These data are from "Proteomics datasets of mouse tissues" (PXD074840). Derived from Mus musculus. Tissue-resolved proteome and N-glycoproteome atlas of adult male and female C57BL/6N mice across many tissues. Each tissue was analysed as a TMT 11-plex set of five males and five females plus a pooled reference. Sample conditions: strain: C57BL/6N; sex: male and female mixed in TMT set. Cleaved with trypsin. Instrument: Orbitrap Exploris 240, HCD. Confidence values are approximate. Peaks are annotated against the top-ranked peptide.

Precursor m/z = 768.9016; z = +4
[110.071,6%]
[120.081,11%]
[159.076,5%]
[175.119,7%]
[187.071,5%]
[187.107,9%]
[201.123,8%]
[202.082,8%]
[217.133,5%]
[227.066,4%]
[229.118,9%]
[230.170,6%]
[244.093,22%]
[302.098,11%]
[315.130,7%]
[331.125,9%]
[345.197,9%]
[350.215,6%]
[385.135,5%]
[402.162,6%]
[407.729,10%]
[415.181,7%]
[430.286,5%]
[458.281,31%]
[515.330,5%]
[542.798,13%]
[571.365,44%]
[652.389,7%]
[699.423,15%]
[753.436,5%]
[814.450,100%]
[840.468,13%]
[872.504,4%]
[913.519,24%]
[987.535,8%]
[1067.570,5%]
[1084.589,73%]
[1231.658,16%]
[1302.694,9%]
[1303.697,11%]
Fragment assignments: {"110.071": "imm(H)", "120.081": "imm(F)", "159.076": "internal DA-28", "175.119": "y1", "187.071": "internal DA", "201.123": "internal LS", "202.082": "internal SN", "229.118": "internal LD", "230.170": "intact tag", "244.093": "internal QD", "302.098": "internal DAD", "315.130": "internal NEA", "331.125": "internal SNE", "345.197": "b1", "402.162": "internal SNEA", "415.181": "internal LDAD", "430.286": "a2", "458.281": "b2", "515.330": "y4", "542.798": "y9^2+", "571.365": "b3", "652.389": "y5", "699.423": "b4", "753.436": "y6", "814.450": "b5", "840.468": "y7", "913.519": "b6", "987.535": "y8", "1067.570": "y9-17", "1084.589": "y9", "1231.658": "y10", "1302.694": "y11", "1303.697": "y11 M+1"}
Call: (tmt)-DILQDVLDADLSNEAFPFSTHQLVR, probability 0.99
Theoretical neutral mass: 3071.5767 Da; Matched intensity: 92%; Protein match: Sarcosine dehydrogenase, mitochondrial (Sardh, Q99LB7); Location: 693-717